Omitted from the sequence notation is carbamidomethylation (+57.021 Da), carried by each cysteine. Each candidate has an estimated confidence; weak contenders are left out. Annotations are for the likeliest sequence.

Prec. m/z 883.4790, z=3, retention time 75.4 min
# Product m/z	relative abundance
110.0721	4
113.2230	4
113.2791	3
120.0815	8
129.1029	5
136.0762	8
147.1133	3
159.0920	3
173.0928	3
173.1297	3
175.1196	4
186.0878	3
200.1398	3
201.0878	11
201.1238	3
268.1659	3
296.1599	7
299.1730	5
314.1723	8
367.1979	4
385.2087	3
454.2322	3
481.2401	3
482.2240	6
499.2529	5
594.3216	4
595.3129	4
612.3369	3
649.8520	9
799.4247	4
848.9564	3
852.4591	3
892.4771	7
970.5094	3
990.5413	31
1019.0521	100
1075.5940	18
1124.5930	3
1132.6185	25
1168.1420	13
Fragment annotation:
ion	m/z
imm F	120.0815
imm Y	136.0762
a2	173.0928
y1	175.1196
int. AN	186.0878
b2	201.0878
int. IGP	268.1659
b3-18	296.1599
int. LAN	299.1730
b3	314.1723
b4-18	367.1979
b4	385.2087
b5-18	481.2401
b5-17	482.2240
b5	499.2529
b6-18	594.3216
b6-17	595.3129
b6	612.3369
y10^2	649.8520
y13^2	799.4247
y14^2	848.9564
y15^2	892.4771
y7	970.5094
y17^2	990.5413
y18^2	1019.0521
y19^2	1075.5940
y20^2	1132.6185
y21^2	1168.1420
Top hit: EALANIGPVSVAIDATRPQFIFYR
Confidence: 0.99
Runners-up: none close
Elemental formula: C122H190N32O34
Monoisotopic mass: 2647.4122 Da
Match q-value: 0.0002
Source protein: Cathepsin S, ortholog 2, tandem duplicate 2 isoform X1 (ctss2.2, A0A8M3ATF0)
Measured neutral mass: 2647.415 Da

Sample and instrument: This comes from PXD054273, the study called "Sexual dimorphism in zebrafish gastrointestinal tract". This one is from Danio rerio. Conditions of this sample: material: gastrointestinal tract. Enzyme used for proteolysis: trypsin. Instrument: Q Exactive HF, HCD.